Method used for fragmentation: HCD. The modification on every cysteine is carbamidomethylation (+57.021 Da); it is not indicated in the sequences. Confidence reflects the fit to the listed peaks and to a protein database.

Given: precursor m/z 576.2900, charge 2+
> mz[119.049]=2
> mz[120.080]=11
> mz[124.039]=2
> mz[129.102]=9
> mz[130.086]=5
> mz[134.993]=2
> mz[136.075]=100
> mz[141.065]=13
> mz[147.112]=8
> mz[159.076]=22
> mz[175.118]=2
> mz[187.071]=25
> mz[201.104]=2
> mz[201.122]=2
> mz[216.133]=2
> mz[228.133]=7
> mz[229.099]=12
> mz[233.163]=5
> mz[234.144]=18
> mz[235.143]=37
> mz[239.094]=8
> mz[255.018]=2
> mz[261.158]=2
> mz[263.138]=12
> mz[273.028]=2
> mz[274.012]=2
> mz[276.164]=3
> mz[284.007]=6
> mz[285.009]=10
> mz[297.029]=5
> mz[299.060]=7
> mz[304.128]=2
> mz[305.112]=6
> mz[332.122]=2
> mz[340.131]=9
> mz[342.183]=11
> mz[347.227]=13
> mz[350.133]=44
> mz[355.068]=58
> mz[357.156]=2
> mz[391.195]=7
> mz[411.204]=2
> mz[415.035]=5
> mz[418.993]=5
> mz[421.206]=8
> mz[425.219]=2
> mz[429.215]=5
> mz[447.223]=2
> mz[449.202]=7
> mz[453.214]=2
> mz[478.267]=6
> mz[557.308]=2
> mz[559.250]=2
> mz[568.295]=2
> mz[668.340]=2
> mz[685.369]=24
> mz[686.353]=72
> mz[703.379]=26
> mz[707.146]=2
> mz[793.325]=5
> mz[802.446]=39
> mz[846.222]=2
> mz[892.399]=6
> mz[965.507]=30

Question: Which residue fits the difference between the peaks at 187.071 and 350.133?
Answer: The distance between the peaks is 163.062, which fits the residue mass of tyrosine (Y), 163.063.

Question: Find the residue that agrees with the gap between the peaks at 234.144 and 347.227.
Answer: The spacing of 113.083 matches leucine or isoleucine (L/I), whose residue mass is 113.084.

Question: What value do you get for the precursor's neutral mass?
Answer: M = (m/z − 1.00728) × 2 = 1150.565 Da.

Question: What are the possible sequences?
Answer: GEYVQPMLSK (prob. 0.99)

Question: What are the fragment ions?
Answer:
147.112,y1
234.144,y2
347.227,y3
478.267,y4
703.379,y6
802.446,y7
965.507,y8
187.071,b2
350.133,b3
449.202,b4
129.102,y1-H2O
130.086,y1-NH3
216.133,y2-H2O
557.308,y5-H2O
685.369,y6-H2O
686.353,y6-NH3
332.122,b3-H2O
559.250,b5-H2O
159.076,a2
421.206,a4
201.104,int(PM-CO)
201.122,int(LS)
228.133,int(VQ)
229.099,int(PM)
235.143,int(YV-CO)
263.138,int(YV)
342.183,int(PML)
357.156,int(QPM)
391.195,int(YVQ)
429.215,int(PMLS)
136.075,immonium Y

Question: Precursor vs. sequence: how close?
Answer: Calculated m/z: 576.2919; error: -3.3 ppm.

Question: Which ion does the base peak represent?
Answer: The peak at m/z 136.075 belongs to immonium Y, i.e. the immonium ion of tyrosine.